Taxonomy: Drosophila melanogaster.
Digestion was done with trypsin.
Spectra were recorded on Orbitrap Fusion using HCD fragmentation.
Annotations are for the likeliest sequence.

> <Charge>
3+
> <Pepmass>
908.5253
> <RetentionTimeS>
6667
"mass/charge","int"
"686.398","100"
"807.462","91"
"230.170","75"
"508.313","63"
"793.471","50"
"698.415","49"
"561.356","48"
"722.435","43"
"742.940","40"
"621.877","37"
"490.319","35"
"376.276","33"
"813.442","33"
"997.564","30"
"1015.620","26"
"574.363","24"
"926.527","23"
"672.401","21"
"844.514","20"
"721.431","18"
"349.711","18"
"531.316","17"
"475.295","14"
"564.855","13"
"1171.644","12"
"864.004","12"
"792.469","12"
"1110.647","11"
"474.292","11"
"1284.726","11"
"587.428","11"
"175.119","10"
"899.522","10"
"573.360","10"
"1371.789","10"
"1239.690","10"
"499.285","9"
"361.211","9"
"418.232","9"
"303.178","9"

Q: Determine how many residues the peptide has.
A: The peptide has 18 residues.

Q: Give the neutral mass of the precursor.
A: First m/z − 1.00728, then × 3: 2722.554 Da.

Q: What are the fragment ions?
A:
376.276 y1
490.319 y2
561.356 y3
698.415 y4
349.711 y4++
813.442 y5
926.527 y6
997.564 y7
499.285 y7++
1110.647 y8
1239.690 y9
587.428 b1
1015.620 b5
508.313 b5++
564.855 b6++
621.877 b7++
1371.789 b8
686.398 b8++
742.940 b9++
807.462 b10++
864.004 b11++
899.522 b12++
230.170 intact tag

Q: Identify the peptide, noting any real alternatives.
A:
- (+229.16)-K(+229.16)LEADINELEIALDHANK(+229.16) 0.99

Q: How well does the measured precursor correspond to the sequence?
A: m/z (calc) = 908.5231; error = +2.5 ppm.